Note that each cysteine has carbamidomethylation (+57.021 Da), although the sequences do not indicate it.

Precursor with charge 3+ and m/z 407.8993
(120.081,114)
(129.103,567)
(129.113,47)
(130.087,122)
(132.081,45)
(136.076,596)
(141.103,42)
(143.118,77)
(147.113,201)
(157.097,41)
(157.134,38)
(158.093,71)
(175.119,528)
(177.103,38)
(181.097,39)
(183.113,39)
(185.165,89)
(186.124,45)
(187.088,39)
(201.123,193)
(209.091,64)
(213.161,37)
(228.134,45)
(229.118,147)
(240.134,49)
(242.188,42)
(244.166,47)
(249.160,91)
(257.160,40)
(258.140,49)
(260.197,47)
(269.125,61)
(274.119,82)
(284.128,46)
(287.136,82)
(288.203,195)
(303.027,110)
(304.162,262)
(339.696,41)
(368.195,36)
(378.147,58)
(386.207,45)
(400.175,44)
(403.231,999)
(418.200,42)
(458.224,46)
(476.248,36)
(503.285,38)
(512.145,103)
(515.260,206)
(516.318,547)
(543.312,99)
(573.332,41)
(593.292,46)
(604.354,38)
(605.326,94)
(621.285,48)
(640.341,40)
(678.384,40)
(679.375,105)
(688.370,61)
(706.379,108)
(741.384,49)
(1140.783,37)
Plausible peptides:
- LKETAYIVER (confident)
Error: -0.3 ppm
Matched intensity: 55%
Cleavages seen: 6 of 9
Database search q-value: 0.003
Order not shown by the fragments: L1-K2, E3-A5
Identified fragments: 129.113 R immonium | 136.076 Y immonium | 158.093 y1-NH3 | 175.119 y1 | 185.165 internal-IV-CO | 201.123 internal-VE-CO | 213.161 internal-IV | 229.118 internal-VE | 242.188 b2 | 287.136 y2-NH3 | 304.162 y2 | 386.207 y3-NH3 | 403.231 y3 | 516.318 y4 | 543.312 b5 | 678.384 a6 | 679.375 y5 | 688.370 b6-H2O | 706.379 b6

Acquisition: Organism: Mus musculus. Conditions of this sample: extract: gel band, in-gel tryptic digest. For digestion, trypsin was used. Fragmentation was carried out by HCD, with Q Exactive as the instrument.